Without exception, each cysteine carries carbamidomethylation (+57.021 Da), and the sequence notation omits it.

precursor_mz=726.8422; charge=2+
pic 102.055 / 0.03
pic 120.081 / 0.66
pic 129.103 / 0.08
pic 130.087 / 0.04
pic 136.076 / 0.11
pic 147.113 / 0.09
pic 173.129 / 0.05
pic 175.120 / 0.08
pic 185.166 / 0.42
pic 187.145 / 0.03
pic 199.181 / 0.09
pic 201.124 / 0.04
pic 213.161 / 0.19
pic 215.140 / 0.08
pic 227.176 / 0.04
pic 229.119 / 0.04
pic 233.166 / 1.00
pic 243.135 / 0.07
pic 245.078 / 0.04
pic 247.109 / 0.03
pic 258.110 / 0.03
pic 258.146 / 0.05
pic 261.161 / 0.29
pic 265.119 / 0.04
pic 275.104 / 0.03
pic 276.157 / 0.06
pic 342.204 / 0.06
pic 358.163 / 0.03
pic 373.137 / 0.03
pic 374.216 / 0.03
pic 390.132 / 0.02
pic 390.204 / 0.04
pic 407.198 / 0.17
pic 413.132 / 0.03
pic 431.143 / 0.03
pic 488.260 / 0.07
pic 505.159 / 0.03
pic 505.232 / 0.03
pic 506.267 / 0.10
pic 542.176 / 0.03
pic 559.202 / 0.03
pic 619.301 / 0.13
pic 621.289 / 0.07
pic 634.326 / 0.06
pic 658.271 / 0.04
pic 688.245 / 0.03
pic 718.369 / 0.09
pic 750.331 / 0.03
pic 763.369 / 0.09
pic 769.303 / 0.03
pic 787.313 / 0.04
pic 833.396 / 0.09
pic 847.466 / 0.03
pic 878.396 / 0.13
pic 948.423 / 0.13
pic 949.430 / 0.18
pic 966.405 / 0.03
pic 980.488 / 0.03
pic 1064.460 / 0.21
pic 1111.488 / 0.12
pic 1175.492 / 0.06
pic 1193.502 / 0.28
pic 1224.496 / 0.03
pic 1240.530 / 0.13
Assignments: 102.055 imm. E, 136.076 imm. Y, 175.120 y1, 185.166 a2, 213.161 b2, 342.204 b3, 374.216 y3, 488.260 y4, 619.301 y5, 718.369 y6, 833.396 y7, 948.423 y8, 1111.488 y9, 1240.530 y10
Proposed peptide: LVEYDDVMNAQR
Match confidence: 99%
Modified residues: none; Precursor mass error: -1.1 ppm; Neutral mass: 1451.670 Da

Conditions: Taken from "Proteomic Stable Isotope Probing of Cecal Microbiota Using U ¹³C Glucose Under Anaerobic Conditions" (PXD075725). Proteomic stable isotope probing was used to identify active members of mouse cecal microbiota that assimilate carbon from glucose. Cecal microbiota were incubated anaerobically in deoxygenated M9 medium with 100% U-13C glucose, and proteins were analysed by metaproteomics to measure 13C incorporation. The protease used was trypsin. The instrument in this experiment was Orbitrap Fusion Lumos; ions were fragmented by HCD.